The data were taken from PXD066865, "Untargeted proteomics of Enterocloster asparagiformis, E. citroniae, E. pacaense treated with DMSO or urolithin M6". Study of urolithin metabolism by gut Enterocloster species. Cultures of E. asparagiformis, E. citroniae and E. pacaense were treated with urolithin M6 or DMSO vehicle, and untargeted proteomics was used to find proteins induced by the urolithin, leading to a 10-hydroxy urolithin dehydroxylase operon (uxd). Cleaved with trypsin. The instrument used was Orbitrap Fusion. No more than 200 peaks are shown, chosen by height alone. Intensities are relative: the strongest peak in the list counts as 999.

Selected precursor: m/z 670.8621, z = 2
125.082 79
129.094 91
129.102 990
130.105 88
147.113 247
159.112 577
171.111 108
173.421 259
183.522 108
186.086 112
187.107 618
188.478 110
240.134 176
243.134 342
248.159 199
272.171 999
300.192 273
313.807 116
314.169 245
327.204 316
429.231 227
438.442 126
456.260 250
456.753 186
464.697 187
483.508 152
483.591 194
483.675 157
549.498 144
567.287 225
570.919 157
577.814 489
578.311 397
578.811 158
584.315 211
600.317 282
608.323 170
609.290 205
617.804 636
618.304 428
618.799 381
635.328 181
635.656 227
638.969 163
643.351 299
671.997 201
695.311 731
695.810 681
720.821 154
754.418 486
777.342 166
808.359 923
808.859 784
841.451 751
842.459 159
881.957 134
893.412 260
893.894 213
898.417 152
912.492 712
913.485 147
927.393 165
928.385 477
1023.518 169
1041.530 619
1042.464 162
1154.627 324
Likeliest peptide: SVIEASGIQHATK
Probability: 0.99
Lower-ranked matches: n/a
PTMs: none
Elemental formula: C57H97N17O20
Explained intensity: 41%
Bonds covered: 9 of 12
Protein match: L-2-amino-thiazoline-4-carboxylic acid hydrolase (CLOSTASPAR_03214, C0D1S5)
Protein positions: 298-310
Taxon: [Clostridium] asparagiforme
Observed mass: 1339.710 Da
Annotated peaks:
y1-H2O	129.10
y8	841.45
y9	912.49
y10	1041.53
b2	187.11
a2	159.11
y11²⁺	577.81
y7	754.42
y11²⁺+i	578.31
y11	1154.63
b3	300.19
y4	456.26
y1	147.11
internal IEA	314.17
b4	429.23
y5-NH3	567.29
y5	584.32
y2	248.16
y9²⁺	456.75
y10-H2O	1023.52
y8+i	842.46
y11²⁺+2i	578.81
y1-H2O+i	130.11